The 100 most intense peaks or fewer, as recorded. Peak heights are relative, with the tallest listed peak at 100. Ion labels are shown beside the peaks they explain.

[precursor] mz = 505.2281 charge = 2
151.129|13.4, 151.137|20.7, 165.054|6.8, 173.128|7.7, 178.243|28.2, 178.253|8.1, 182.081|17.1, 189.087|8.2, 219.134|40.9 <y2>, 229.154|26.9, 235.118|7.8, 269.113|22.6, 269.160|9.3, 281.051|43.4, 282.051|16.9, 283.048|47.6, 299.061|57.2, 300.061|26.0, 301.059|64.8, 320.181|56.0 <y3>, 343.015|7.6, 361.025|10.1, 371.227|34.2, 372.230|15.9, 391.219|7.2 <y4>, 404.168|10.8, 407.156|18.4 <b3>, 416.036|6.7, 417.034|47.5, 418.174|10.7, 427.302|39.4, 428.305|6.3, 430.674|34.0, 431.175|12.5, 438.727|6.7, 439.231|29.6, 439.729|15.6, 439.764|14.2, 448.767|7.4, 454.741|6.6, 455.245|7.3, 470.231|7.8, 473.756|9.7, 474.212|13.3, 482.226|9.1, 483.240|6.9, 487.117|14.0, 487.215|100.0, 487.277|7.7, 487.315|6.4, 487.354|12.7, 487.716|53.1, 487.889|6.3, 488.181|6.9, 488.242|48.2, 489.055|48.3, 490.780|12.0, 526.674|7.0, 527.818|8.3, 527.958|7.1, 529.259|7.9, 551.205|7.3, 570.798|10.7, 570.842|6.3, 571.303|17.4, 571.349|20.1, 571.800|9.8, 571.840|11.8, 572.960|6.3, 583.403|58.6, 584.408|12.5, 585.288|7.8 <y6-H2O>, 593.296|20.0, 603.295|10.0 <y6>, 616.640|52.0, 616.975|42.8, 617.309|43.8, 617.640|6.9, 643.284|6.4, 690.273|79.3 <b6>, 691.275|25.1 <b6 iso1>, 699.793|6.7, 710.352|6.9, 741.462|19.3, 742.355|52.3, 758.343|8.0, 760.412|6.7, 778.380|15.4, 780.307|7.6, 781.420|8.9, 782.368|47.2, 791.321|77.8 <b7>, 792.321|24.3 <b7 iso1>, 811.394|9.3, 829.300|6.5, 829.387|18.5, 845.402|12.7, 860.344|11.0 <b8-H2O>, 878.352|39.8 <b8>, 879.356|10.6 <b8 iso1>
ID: YQDPDATSL
Match confidence: near certain, 99%
Modifications: none
Elemental formula: C43H64N10O18
Error: +1.6 ppm
Share of listed intensity explained: 19%
Protein: Chromodomain-helicase-DNA-binding protein 1-like (CHD1L, Q86WJ1)
Species: Homo sapiens

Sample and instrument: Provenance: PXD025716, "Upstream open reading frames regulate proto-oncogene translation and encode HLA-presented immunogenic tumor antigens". The sample material stems from Homo sapiens. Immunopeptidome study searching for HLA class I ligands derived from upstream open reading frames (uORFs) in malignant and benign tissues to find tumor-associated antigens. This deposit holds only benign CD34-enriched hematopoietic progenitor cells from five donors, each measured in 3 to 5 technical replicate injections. Conditions of this sample: material: CD34-enriched hematopoietic progenitor cells from mobilized blood; clinical group: benign (no hematological malignancy); extract: HLA class I peptides (W6/32 immunoaffinity); method: nano-LC-MS/MS, Orbitrap Fusion Lumos, CID, positive. Protease digestion: not performed. The method of fragmentation was CID.